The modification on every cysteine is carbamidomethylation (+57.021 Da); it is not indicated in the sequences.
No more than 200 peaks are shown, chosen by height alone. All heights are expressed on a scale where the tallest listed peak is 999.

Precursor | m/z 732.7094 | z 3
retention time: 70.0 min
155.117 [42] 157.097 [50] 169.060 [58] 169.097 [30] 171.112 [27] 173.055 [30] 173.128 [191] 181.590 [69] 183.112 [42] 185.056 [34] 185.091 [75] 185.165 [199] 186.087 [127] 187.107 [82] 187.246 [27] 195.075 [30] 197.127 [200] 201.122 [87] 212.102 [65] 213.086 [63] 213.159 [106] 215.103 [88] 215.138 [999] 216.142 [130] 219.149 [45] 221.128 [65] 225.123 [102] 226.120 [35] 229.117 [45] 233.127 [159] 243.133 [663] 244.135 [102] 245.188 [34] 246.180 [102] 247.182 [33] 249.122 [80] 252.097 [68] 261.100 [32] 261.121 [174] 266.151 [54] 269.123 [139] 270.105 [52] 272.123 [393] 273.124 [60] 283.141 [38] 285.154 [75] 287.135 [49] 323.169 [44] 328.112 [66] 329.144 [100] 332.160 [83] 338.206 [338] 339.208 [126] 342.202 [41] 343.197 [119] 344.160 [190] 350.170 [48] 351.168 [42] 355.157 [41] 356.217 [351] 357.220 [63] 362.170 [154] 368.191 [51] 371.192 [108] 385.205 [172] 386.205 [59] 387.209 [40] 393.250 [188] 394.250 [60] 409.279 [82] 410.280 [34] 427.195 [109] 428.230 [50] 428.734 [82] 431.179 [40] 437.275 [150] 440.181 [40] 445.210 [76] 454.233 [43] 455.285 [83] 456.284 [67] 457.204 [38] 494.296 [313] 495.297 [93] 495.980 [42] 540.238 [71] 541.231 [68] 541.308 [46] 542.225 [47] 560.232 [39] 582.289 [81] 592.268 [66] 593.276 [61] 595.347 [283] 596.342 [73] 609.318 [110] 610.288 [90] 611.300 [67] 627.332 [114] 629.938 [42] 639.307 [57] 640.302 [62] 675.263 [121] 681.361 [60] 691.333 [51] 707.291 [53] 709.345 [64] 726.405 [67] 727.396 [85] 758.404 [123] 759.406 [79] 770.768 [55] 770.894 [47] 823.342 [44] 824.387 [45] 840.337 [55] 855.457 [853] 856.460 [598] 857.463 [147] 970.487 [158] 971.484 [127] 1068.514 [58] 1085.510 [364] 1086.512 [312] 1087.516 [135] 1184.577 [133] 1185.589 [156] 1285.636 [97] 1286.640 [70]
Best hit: EILVGDVGQTVDDPYTTFVK
Confidence: very high, 99%
Not ruled out: none
Modifications: none | Formula: C99H154N22O34 | Calculated monoisotopic mass: 2195.0998 Da | Precursor mass error: +3.0 ppm | Explained intensity: 78% | Cleavages seen: 15 of 19 | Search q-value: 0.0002 | Taxon: Mus musculus | Residues the ladder does not order: E1-I2, G5-D6, G8-Q9, V19-K20
Peaks accounted for:
- 246.180: y2
- 393.250: y3
- 197.127: y3 2+
- 494.296: y4
- 595.347: y5
- 758.404: y6
- 855.457: y7
- 428.230: y7 2+
- 970.487: y8
- 1085.510: y9
- 1184.577: y10
- 1285.636: y11
- 243.133: b2
- 356.217: b3
- 455.285: b4
- 627.332: b6
- 726.405: b7
- 371.192: y6-NH3 2+
- 225.123: b2-H2O
- 338.206: b3-H2O
- 437.275: b4-H2O
- 609.318: b6-H2O
- 215.138: a2
- 157.097: internal-VG
- 173.055: internal-GD
- 173.128: internal-TV-CO
- 183.112: internal-TV-H2O
- 185.091: internal-DP-CO
- 185.165: internal-LV-CO
- 186.087: internal-GQ
- 187.107: internal-DV-CO
- 201.122: internal-TV
- 213.086: internal-DP
- 213.159: internal-LV
- 215.103: internal-DV
- 221.128: internal-TF-CO
- 233.127: internal-PY-CO
- 249.122: internal-TF
- 261.121: internal-PY
- 269.123: internal-GQT-H2O
- 272.123: internal-VGD
- 285.154: internal-VGQ
- 287.135: internal-GQT
- 328.112: internal-DDP
- 329.144: internal-GDVG
- 332.160: internal-TTF-H2O
- 344.160: internal-PYT-H2O
- 350.170: internal-TTF
- 362.170: internal-PYT
- 385.205: internal-LVGD
- 386.205: internal-VGQT
- 431.179: internal-TVDD
- 610.288: internal-PYTTF
- 216.142: a2 iso1
- 244.135: b2 iso1
- 247.182: y2 iso1
- 273.124: internal-VGD iso1
- 339.208: b3-H2O iso1
- 357.220: b3 iso1
- 394.250: y3 iso1
- 495.297: y4 iso1
- 759.406: y6 iso1
- 856.460: y7 iso1
- 857.463: y7 iso2
- 971.484: y8 iso1
- 1086.512: y9 iso1
- 1087.516: y9 iso2
- 1185.589: y10 iso1
- 1286.640: y11 iso1

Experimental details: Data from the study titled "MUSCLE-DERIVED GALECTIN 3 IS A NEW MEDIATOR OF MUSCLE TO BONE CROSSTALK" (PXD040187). The sample is from Mus musculus. The digestion used trypsin. Mass spectrometer used: Q Exactive.